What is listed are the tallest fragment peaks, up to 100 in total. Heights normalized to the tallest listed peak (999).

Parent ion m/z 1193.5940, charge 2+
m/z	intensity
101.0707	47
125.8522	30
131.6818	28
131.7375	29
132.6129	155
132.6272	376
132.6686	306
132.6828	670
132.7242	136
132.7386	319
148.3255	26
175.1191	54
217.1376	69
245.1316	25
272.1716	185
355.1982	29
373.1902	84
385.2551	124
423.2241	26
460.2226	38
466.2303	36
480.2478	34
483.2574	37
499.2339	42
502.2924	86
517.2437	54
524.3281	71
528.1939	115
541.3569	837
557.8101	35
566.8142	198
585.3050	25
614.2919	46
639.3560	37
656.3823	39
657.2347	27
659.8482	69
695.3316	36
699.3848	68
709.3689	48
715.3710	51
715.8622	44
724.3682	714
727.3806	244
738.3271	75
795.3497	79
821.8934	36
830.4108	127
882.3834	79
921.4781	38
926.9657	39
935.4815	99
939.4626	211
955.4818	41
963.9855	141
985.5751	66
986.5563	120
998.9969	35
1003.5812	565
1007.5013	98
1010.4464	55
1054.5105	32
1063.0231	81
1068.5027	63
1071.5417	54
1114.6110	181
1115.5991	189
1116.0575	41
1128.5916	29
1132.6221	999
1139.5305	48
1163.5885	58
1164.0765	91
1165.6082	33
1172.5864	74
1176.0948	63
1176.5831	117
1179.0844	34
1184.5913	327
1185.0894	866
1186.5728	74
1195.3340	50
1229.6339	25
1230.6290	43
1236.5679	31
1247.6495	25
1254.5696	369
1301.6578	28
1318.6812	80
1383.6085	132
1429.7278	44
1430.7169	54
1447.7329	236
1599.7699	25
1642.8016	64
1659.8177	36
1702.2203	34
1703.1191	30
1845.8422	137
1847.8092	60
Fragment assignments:
| m/z | ion |
|---|---|
| 101.0707 | Q immonium |
| 175.1191 | y1 |
| 217.1376 | a2 |
| 245.1316 | b2 |
| 272.1716 | y2 |
| 355.1982 | internal SGPL |
| 373.1902 | b3 |
| 385.2551 | y3 |
| 423.2241 | internal PLPD |
| 460.2226 | b4 |
| 499.2339 | b5-H2O |
| 517.2437 | b5 |
| 524.3281 | y4-NH3 |
| 528.1939 | internal PDEAD |
| 541.3569 | y4 |
| 614.2919 | b6 |
| 639.3560 | y5-NH3 |
| 656.3823 | y5 |
| 657.2347 | internal PDEADE |
| 659.8482 | y11^2 |
| 699.3848 | a7 |
| 709.3689 | b7-H2O |
| 715.3710 | y12-H2O^2 |
| 715.8622 | y12-NH3^2 |
| 724.3682 | y12^2 |
| 727.3806 | b7 |
| 821.8934 | y14-NH3^2 |
| 830.4108 | y14^2 |
| 926.9657 | y16-NH3^2 |
| 935.4815 | y16^2 |
| 939.4626 | b9 |
| 955.4818 | y17-NH3^2 |
| 963.9855 | y17^2 |
| 985.5751 | y8-H2O |
| 986.5563 | y8-NH3 |
| 998.9969 | y18-NH3^2 |
| 1003.5812 | y8 |
| 1007.5013 | y18^2 |
| 1063.0231 | y19-NH3^2 |
| 1068.5027 | b10 |
| 1071.5417 | y19^2 |
| 1114.6110 | y9-H2O |
| 1115.5991 | y9-NH3 |
| 1132.6221 | y9 |
| 1139.5305 | b11 |
| 1184.5913 | precursor-H2O^2 |
| 1185.0894 | precursor-NH3^2 |
| 1229.6339 | y10-H2O |
| 1230.6290 | y10-NH3 |
| 1236.5679 | b12-H2O |
| 1247.6495 | y10 |
| 1254.5696 | b12 |
| 1301.6578 | y11-NH3 |
| 1318.6812 | y11 |
| 1383.6085 | b13 |
| 1429.7278 | y12-H2O |
| 1430.7169 | y12-NH3 |
| 1447.7329 | y12 |
| 1659.8177 | y14 |
| 1845.8422 | b17 |
Interpretation: MIQSGPLPDEADEPHLDRLPR
How sure: 0.99
Other contenders: none
Modifications: none
Calculated monoisotopic mass: 2385.1747 Da
Mass error: -0.5 ppm
Explained intensity: 70%
Cleavages seen: 16 of 20
Organism: Akkermansia muciniphila
Residues whose order the peaks leave open: M1-I2, P8-D9, P14-L16

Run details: The origin of the sample is Akkermansia muciniphila ATCC BAA-835. Proteins were proteolysed with trypsin. Instrument and fragmentation method: Orbitrap Exploris 480, HCD.